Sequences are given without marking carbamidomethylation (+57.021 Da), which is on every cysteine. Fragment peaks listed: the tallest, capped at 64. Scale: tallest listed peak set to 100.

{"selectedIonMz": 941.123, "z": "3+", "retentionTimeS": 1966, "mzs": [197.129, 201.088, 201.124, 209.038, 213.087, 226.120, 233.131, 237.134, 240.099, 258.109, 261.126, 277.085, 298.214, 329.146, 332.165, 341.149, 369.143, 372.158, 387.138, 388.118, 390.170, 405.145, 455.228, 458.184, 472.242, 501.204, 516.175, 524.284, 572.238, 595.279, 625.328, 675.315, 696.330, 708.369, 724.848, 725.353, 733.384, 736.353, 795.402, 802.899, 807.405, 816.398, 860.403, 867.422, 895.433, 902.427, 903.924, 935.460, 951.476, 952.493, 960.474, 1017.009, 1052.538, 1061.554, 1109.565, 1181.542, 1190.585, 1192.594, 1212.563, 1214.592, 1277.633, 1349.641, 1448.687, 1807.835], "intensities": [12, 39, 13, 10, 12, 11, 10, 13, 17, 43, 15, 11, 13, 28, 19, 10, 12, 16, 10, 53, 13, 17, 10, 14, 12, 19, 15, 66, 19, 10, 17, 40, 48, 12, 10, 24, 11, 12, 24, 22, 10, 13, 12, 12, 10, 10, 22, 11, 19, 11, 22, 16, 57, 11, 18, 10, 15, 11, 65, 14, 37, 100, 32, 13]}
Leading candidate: AEQEM(+15.99)LALLSDGVVHCTK(+27.99)VGDFTTR [favoured]; AEQEM(+15.99)LALLSDGVVHCT(+27.99)KVGDFTTR [outside chance]
Protein: Bacterioferritin (bfrB, A0A0K2G8K8)
Position in protein: 93-117
Organism: Nitrospira moscoviensis
Observed mass: 2820.347 Da
Interpreted peaks (first sequence): [(201.088, "b2"), (201.124, "int. LS"), (233.131, "int. M(+15.99)L-CO"), (237.134, "int. VH"), (240.099, "int. EQ-H2O"), (258.109, "int. EQ"), (261.126, "int. M(+15.99)L"), (277.085, "int. EM(+15.99)"), (298.214, "int. LAL"), (329.146, "b3"), (332.165, "int. M(+15.99)LA"), (372.158, "int. EM(+15.99)L-H2O"), (390.170, "int. EM(+15.99)L"), (405.145, "int. QEM(+15.99)"), (458.184, "b4"), (524.284, "y4"), (675.315, "y11²⁺"), (696.330, "y6"), (724.848, "y12²⁺"), (795.402, "y7"), (802.899, "y14²⁺"), (860.403, "y15²⁺"), (902.427, "b8"), (903.924, "y16²⁺"), (935.460, "precursor-NH3³⁺"), (951.476, "y8"), (960.474, "y17²⁺"), (1017.009, "y18²⁺"), (1052.538, "y9"), (1212.563, "y10"), (1349.641, "y11"), (1448.687, "y12")]

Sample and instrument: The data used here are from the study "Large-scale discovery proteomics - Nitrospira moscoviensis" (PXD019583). Sample from Nitrospira moscoviensis. Enzyme used for proteolysis: trypsin. Instrument: Q Exactive.